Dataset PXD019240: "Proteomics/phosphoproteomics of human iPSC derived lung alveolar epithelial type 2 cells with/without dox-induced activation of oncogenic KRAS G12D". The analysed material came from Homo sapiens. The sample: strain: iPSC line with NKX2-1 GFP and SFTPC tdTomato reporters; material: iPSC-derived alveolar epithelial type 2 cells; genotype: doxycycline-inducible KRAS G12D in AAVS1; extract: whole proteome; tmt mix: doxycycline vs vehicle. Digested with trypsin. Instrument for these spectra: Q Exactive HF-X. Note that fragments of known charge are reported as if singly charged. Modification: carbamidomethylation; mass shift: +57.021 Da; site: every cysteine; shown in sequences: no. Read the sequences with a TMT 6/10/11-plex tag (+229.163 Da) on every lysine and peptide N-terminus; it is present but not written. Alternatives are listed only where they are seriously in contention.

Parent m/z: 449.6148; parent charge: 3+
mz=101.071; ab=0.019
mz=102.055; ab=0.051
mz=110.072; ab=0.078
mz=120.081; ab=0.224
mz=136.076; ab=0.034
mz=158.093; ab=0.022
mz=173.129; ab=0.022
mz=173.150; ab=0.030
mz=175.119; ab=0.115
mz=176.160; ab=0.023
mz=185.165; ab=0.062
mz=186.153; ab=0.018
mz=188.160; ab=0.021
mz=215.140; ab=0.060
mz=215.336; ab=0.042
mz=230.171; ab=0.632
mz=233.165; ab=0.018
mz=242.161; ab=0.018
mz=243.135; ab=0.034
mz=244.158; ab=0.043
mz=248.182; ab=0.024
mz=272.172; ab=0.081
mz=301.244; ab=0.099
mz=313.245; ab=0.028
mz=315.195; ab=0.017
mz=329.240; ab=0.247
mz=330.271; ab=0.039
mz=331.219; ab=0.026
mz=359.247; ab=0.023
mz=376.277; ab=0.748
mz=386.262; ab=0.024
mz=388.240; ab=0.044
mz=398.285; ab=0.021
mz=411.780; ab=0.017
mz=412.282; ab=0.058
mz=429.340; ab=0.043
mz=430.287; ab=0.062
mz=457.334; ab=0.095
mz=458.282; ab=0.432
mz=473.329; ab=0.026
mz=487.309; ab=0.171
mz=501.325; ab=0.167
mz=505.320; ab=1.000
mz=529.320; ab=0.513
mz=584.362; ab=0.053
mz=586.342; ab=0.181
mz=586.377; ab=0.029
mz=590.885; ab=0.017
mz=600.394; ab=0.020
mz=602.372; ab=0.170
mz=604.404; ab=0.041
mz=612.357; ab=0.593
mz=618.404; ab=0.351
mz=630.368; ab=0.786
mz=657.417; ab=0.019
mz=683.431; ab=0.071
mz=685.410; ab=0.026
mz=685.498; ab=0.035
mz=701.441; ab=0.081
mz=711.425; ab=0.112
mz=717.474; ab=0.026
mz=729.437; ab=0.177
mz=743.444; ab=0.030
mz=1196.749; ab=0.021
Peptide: VEATVIEK (near certain)
Intensity explained: 78% | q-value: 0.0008 | Species: Homo sapiens
Peak labels: [(102.06, "immonium E"), (215.14, "IE-CO internal"), (230.17, "whole tag"), (243.14, "IE internal"), (244.16, "y2-H2O++"), (301.24, "a1"), (329.24, "b1"), (359.25, "y1-NH3"), (376.28, "y1"), (430.29, "a2"), (458.28, "b2"), (487.31, "y2-H2O"), (501.33, "a3"), (505.32, "y2"), (529.32, "b3"), (600.39, "y3-H2O"), (602.37, "a4"), (612.36, "b4-H2O"), (618.40, "y3"), (630.37, "b4"), (701.44, "a5"), (711.43, "b5-H2O"), (717.47, "y4"), (729.44, "b5")]